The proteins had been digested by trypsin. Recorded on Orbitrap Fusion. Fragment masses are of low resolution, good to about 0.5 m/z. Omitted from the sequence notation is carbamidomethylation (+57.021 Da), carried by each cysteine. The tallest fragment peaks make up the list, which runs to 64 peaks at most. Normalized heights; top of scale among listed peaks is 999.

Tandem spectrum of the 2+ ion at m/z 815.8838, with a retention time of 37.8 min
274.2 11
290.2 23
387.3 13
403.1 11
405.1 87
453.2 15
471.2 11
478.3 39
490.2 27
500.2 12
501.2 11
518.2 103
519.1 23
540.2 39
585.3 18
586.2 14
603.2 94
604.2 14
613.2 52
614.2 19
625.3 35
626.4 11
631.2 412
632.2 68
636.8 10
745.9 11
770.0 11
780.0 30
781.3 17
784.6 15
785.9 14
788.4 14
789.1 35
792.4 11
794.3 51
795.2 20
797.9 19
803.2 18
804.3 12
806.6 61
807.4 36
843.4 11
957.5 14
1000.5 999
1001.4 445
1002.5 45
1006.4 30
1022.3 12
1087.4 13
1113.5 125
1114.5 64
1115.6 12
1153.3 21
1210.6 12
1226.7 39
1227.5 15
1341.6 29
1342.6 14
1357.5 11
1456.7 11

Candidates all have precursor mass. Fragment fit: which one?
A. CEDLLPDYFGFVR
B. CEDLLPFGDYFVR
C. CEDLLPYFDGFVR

Option A, CEDLLPDYFGFVR.

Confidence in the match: very high
Fragment matches:
290.2	b2
405.1	b3
478.3	y4
490.2	a4
518.2	b4
519.1	b4 iso1
603.2	a5
613.2	b5-H2O
614.2	b5-H2O iso1
625.3	y5
626.4	y5 iso1
631.2	b5
632.2	b5 iso1
1000.5	y8
1001.4	y8 iso1
1006.4	b8
1113.5	y9
1114.5	y9 iso1
1226.7	y10
1227.5	y10 iso1
1341.6	y11
1342.6	y11 iso1
1357.5	b11